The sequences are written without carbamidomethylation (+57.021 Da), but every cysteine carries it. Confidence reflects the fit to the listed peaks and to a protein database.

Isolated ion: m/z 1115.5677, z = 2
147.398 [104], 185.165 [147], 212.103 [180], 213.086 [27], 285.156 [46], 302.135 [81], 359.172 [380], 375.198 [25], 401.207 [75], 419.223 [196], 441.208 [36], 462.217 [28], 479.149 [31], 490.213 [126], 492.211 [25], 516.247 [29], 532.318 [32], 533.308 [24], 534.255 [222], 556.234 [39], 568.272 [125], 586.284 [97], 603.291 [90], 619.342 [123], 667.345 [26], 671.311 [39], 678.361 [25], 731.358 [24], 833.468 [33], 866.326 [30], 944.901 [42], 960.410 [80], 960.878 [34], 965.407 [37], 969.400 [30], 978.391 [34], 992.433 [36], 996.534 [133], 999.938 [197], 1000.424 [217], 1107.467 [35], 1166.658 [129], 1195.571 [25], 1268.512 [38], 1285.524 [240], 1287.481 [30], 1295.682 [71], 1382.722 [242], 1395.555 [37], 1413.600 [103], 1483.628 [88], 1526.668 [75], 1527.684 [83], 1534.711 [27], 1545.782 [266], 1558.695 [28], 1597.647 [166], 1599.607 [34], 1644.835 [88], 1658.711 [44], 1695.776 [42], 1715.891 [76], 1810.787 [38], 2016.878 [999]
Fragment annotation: y14 1545.782, y13 1382.722, y9 996.534, y11 1166.658, b6-H2O 568.272, y6 619.342, b6 586.284, y15 1644.835, int(TEA) 302.135, y16 1715.891, int(TEAV) 401.207, y12 1295.682, b3 285.156, y8 833.468, y5 532.318, b7-H2O 667.345
Match: VGQTEAVYSEGIYTLSTNVAK, 0.99
Molecular formula: C98H156N24O35
Calculated mass: 2229.1165 Da
Share of listed intensity explained: 26%
Bonds covered: 11 of 20
Protein: Uncharacterized protein LOC113493393 (LOC113493393, A0A7E5VFT7)
Protein positions: 102-122

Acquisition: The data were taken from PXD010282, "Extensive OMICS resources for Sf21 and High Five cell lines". The study's record names Spodoptera frugiperda and Trichoplusia ni. Experimental condition: strain: High Five; material: cells; extract: tryptic peptides, high pH reversed-phase prefractionated; method: MaxQuant Andromeda peak list, HCD FTMS. Protein cleavage by trypsin. Multiply charged fragments may be listed at their singly charged m/z, since the data were charge-deconvoluted.